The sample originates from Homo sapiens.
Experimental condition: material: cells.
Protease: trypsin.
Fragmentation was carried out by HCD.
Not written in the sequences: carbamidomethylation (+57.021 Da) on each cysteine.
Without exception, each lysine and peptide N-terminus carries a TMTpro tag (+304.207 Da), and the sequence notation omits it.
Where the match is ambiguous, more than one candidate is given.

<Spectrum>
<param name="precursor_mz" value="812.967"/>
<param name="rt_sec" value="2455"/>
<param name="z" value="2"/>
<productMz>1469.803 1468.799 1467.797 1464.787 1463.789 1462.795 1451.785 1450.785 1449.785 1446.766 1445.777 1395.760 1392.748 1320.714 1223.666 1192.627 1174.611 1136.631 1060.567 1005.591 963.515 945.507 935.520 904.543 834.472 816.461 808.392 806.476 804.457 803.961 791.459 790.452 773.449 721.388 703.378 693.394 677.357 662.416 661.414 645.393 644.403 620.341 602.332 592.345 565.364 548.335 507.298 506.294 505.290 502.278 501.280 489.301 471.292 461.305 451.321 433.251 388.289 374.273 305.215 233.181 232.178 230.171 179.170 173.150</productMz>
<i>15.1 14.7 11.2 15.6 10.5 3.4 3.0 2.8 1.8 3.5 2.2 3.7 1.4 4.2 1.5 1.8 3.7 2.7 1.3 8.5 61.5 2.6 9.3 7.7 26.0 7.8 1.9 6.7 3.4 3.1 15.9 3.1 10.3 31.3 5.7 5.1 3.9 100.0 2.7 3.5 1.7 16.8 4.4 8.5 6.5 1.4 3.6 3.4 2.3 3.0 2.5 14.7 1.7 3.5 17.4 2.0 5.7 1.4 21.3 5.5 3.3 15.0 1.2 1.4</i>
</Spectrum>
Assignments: y(1)+ +K (451.321) | y(2)+ +N (565.364) | y(3)+ +P (662.416) | y(4)+ +E (791.459) | y(5)+ +L (904.543) | y(6)+ +T (1005.591) | y(7)+ +M (1136.631) | y(8)+ +S (1223.666) | b(2)+ +PS (489.301) | b(3)+ +M (620.341) | b(4)+ +T (721.388) | b(5)+ +L (834.472) | b(6)+ +E (963.515) | b(7)+ +P (1060.567) | b(8)+ +N (1174.611) | y(2)-NH3+ (548.335) | y(3)-H2O+ (644.403) | y(3)-NH3+ (645.393) | y(4)-H2O+ (773.449) | b(2)-H2O+ (471.292) | b(3)-H2O+ (602.332) | b(4)-H2O+ (703.378) | b(5)-H2O+ (816.461) | b(6)-H2O+ (945.507) | a(1)+ (374.273) | a(2)+ (461.305) | a(3)+ (592.345) | a(4)+ (693.394) | a(5)+ (806.476) | a(6)+ (935.520) | precursor-H2O++ (803.961) | precursor-NH3++ (804.457) | cleaved tag (305.215)
Leading candidate: PSMTLEPNK
Estimated probability: 99%
Molecular formula: C59[13C]14H123N13[15N]4O21S
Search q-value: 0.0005
Protein match: CD276 antigen (CD276, Q5ZPR3)
Protein's organism: Homo sapiens
Measured neutral mass: 1623.919 Da
Order not shown by the fragments: none